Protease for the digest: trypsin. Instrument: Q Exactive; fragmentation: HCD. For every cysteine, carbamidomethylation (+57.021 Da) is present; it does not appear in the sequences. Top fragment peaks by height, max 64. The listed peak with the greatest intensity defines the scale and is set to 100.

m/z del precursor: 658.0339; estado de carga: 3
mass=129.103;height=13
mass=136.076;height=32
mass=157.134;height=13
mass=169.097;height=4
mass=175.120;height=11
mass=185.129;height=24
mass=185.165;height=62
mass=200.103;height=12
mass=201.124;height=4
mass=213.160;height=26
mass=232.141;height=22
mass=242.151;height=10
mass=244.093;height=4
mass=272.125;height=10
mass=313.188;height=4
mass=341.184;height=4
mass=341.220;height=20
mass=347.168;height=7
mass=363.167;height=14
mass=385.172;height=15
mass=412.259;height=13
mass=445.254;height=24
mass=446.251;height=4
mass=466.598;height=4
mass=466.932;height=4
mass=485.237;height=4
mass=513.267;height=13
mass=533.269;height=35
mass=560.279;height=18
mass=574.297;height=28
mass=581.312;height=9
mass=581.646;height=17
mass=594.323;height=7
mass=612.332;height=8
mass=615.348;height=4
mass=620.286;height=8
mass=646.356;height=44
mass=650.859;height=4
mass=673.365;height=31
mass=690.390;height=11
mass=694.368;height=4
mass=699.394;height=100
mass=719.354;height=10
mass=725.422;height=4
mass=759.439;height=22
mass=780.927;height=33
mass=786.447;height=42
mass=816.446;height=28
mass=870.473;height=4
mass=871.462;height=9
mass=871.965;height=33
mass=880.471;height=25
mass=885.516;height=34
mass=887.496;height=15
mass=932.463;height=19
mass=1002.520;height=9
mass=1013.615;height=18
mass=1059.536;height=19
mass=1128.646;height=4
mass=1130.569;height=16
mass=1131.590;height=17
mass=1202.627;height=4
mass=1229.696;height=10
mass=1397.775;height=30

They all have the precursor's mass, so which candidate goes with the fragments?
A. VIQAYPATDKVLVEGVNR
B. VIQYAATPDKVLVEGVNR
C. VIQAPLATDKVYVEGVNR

Option A. The b and y ions that match come to 19 for A, 15 for B and 10 for C.

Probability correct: 99%
Ions assigned:
136.08 → imm(Y)
169.10 → int(PA)
175.12 → y1
185.17 → a2
200.10 → int(QA)
213.16 → b2
242.15 → int(IQ)
313.19 → int(IQA)
341.22 → b3
363.17 → int(QAY)
385.17 → int(PATD)
412.26 → b4
445.25 → y4
513.27 → int(PATDK)
574.30 → y5
615.35 → y11++
650.86 → y12++
673.37 → y6
690.39 → y13-H2O++
699.39 → y13++
780.93 → y14++
786.45 → y7
816.45 → y15++
871.46 → y16-H2O++
871.97 → y16-NH3++
880.47 → y16++
885.52 → y8
1013.62 → y9
1128.65 → y10
1229.70 → y11
1397.78 → y13